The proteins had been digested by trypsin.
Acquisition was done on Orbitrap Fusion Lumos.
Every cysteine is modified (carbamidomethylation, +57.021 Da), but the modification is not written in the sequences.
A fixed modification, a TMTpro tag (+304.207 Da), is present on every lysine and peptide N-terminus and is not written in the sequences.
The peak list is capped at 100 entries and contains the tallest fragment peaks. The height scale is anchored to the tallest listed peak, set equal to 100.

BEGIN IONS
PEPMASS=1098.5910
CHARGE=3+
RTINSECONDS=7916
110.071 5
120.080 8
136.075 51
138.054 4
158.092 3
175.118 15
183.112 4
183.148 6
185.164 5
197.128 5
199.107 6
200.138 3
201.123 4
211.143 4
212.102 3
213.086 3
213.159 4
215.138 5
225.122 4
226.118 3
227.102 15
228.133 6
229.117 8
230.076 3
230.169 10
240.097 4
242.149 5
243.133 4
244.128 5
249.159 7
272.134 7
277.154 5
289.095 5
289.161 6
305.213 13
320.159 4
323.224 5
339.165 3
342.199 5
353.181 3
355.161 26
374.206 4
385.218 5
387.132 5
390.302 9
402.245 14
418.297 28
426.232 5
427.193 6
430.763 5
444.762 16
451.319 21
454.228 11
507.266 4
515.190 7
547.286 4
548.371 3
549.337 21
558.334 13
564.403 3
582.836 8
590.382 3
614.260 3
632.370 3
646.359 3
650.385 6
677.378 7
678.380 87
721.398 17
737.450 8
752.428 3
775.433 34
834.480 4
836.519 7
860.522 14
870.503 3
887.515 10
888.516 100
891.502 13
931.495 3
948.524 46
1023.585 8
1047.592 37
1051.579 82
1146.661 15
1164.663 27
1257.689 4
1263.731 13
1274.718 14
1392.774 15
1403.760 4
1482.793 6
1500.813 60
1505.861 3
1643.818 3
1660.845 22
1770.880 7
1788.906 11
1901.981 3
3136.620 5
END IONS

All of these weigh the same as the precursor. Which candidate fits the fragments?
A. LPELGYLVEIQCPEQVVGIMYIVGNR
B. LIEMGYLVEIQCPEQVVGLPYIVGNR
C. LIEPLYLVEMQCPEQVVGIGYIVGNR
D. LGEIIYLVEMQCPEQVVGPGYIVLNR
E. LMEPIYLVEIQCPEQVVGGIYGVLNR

Candidate E: LMEPIYLVEIQCPEQVVGGIYGVLNR. For the b and y ions, the match counts are 5 for A, 5 for B, 15 for C, 5 for D and 26 for E.

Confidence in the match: very strong
What each peak is: Y immonium = 136.08 | y1-NH3 = 158.09 | y1 = 175.12 | int. PI-CO = 183.15 | int. LV-CO = 185.16 | int. EP-CO = 199.11 | int. QV-CO = 200.14 | int. VE-CO = 201.12 | int. PI = 211.14 | int. LV = 213.16 | int. EI-CO = 215.14 | int. EI-H2O = 225.12 | int. EP = 227.10 | int. QV = 228.13 | int. VE = 229.12 | int. IQ = 242.15 | int. EI = 243.13 | int. IY-CO = 249.16 | y2-NH3 = 272.13 | int. IY = 277.15 | int. QC = 289.10 | y2 = 289.16 | intact tag = 305.21 | int. YGV = 320.16 | int. LVE = 342.20 | int. PEQ = 355.16 | int. PIY = 374.21 | y3-NH3 = 385.22 | int. CPE = 387.13 | a1 = 390.30 | y3 = 402.25 | b1 = 418.30 | int. PEQV = 454.23 | int. QCPE = 515.19 | b2 = 549.34 | y5 = 558.33 | a3 = 650.39 | b3 = 678.38 | y6 = 721.40 | b4 = 775.43 | y7 = 834.48 | a5 = 860.52 | b5-H2O = 870.50 | b5 = 888.52 | y8 = 891.50 | y9-NH3 = 931.50 | y9 = 948.52 | a6 = 1023.59 | y10 = 1047.59 | b6 = 1051.58 | y11 = 1146.66 | b7 = 1164.66 | y12-NH3 = 1257.69 | b8 = 1263.73 | y12 = 1274.72 | b9 = 1392.77 | y13 = 1403.76 | y14-H2O = 1482.79 | y14 = 1500.81 | b10 = 1505.86 | y15-NH3 = 1643.82 | y15 = 1660.85 | y16-H2O = 1770.88 | y16 = 1788.91 | y17 = 1901.98